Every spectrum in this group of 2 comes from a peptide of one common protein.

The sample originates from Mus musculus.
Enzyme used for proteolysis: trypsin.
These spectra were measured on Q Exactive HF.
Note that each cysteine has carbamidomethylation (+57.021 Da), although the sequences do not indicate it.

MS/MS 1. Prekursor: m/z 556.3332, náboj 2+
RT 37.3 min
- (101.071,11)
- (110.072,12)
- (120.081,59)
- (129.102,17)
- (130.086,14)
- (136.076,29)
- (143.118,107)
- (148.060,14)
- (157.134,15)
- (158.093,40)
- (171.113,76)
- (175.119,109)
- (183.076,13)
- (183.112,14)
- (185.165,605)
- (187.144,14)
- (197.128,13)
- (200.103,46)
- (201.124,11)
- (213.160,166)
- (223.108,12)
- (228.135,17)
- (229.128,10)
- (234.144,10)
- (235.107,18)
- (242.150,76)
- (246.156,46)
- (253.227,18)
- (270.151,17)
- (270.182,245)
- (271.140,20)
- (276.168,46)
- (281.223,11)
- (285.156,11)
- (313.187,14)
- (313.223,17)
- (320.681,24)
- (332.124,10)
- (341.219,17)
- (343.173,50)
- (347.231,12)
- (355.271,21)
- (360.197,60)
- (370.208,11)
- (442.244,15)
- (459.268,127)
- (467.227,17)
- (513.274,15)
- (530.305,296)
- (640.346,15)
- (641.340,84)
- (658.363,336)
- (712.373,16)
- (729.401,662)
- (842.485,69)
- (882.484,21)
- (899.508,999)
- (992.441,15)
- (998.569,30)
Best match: LVGLAQAVNAR
Chance of being right: 99%
Fragment assignments: Imm-Q 101.071; internal GL-CO 143.118; y1-NH3 158.093; internal GL 171.113; y1 175.119; a2 185.165; internal AQ 200.103; b2 213.160; y2-NH3 229.128; internal GLA 242.150; y2 246.156; b3 270.182; internal AQA 271.140; internal AVN 285.156; internal LAQ 313.187; internal VGLA 341.219; y3-NH3 343.173; y3 360.197; internal GLAQ 370.208; y4-NH3 442.244; y4 459.268; y5-NH3 513.274; y5 530.305; y6-NH3 641.340; y6 658.363; y7-NH3 712.373; y7 729.401; y8 842.485; y9-NH3 882.484; y9 899.508; y10 998.569

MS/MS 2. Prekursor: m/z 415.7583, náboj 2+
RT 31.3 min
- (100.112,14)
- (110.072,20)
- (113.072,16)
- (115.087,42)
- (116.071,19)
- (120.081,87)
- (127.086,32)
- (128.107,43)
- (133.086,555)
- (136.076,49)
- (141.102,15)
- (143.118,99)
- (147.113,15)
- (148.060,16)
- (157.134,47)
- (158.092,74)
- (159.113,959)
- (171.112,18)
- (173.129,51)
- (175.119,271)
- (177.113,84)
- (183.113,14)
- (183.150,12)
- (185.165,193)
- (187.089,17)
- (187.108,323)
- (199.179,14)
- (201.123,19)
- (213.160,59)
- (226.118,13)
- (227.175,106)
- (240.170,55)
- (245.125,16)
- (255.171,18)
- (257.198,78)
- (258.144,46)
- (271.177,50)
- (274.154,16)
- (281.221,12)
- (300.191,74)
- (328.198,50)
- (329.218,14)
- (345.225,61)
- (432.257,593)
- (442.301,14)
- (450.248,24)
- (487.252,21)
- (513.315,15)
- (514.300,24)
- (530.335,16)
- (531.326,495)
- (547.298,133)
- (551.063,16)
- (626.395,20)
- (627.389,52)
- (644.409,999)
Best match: SVLVSGLR
Chance of being right: 99%
Fragment assignments: internal GL-CO 143.118; y1-NH3 158.092; a2 159.113; internal GL 171.112; y1 175.119; internal VL-CO 185.165; b2 187.108; internal VL 213.160; internal SGL 258.144; y2-NH3 271.177; b3 300.191; y3-NH3 328.198; y3 345.225; y4 432.257; y5-H2O 513.315; y5-NH3 514.300; y5 531.326; y6-H2O 626.395; y6-NH3 627.389; y6 644.409

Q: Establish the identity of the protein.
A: Ubiquitin-like modifier-activating enzyme 1 (Uba1, Q02053).

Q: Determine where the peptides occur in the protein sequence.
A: SVLVSGLR (74-81), LVGLAQAVNAR (358-368).

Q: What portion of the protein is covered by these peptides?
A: Coverage by residue: 19 of 1058 (2%).